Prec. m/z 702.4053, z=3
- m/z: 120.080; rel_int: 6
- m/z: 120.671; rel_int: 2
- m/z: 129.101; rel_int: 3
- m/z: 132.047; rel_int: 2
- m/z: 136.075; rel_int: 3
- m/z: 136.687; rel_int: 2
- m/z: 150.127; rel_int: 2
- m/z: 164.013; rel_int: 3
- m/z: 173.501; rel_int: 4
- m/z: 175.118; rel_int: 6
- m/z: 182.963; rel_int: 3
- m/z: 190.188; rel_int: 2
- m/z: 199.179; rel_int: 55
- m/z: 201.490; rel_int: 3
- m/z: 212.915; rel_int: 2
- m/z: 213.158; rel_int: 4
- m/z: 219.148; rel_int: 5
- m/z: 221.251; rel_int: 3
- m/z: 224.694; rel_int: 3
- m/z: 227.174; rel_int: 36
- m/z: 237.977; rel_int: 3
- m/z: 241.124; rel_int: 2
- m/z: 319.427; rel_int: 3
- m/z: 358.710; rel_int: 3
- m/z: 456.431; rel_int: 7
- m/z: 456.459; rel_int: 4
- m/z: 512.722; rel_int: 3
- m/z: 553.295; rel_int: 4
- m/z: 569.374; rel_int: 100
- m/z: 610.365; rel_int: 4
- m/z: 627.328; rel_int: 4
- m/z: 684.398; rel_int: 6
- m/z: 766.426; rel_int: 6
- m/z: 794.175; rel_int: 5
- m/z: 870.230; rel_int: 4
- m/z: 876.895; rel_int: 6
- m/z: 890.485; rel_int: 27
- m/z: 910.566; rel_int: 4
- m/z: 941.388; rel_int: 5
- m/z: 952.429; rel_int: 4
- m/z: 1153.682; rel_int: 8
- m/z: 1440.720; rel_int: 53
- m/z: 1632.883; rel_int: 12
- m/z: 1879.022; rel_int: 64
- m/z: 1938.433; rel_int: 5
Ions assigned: y1 (175.118), y5 (569.374), y6 (684.398), y10 (1153.682), y13(2+) (766.426), y14 (1632.883), y15(2+) (890.485), y16 (1879.022), b2 (227.174), a2 (199.179), int IV (213.158), immonium F (120.080), immonium Y (136.075)
Candidate peptides:
  IIVFTTNYLDKLDPALIR | strong
Formula: C99H161N23O27 | Monoisotopic mass: 2104.1932 Da | Precursor mass error: +0.4 ppm | Matched intensity: 67% | Bonds covered: 8 of 17 | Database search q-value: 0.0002 | Precursor neutral mass: 2104.194 Da

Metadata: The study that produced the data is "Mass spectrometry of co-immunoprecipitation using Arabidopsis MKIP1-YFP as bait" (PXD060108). Sample: Arabidopsis thaliana. Sample details: strain: Col-0; extract: anti-YFP co-immunoprecipitate. For digestion, trypsin was used. The measurements were made on Q Exactive. Peaks come from MaxQuant's processed lists, in which most multiply charged fragments are given as 1+.